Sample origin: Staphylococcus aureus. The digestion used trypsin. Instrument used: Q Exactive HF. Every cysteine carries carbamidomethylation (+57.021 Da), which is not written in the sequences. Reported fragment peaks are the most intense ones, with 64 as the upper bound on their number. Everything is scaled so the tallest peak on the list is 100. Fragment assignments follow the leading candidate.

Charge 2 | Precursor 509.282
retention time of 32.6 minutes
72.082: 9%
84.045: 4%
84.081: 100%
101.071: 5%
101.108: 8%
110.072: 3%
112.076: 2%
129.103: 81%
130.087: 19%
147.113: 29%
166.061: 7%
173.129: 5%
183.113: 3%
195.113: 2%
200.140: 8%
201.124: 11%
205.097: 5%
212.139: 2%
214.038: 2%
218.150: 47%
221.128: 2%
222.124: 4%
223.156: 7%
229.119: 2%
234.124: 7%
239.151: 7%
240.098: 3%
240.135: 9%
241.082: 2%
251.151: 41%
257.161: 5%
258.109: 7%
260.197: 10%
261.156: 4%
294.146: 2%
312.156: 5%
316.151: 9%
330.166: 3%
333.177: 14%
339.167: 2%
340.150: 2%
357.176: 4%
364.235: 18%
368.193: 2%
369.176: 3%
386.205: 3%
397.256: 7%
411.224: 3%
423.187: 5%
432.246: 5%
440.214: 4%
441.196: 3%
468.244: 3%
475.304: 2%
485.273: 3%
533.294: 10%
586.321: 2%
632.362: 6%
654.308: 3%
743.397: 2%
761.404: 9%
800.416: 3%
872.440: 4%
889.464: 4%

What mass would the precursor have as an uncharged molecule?
1016.549 Da, found by subtracting 1.00728 from the m/z and multiplying the difference by 2.

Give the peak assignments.
| m/z | ion |
|---|---|
| 147.113 | y1 |
| 218.150 | y2 |
| 333.177 | y3 |
| 432.246 | y4 |
| 533.294 | y5 |
| 632.362 | y6 |
| 761.404 | y7 |
| 889.464 | y8 |
| 257.161 | b2 |
| 386.205 | b3 |
| 485.273 | b4 |
| 586.321 | b5 |
| 800.416 | b7 |
| 129.103 | y1-H2O |
| 130.087 | y1-NH3 |
| 200.140 | y2-H2O |
| 201.124 | y2-NH3 |
| 316.151 | y3-NH3 |
| 743.397 | y7-H2O |
| 872.440 | y8-NH3 |
| 239.151 | b2-H2O |
| 240.135 | b2-NH3 |
| 368.193 | b3-H2O |
| 369.176 | b3-NH3 |
| 468.244 | b4-NH3 |
| 101.108 | a1 |
| 312.156 | internal EVT-H2O |
| 330.166 | internal EVT |
| 339.167 | internal QEV-H2O |
| 357.176 | internal QEV |
| 72.082 | immonium V |
| 84.045 | immonium E-H2O |
| 84.081 | immonium K-NH3 |
| 101.071 | immonium Q |

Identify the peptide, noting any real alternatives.
KQEVTVDAK (prob. 99%)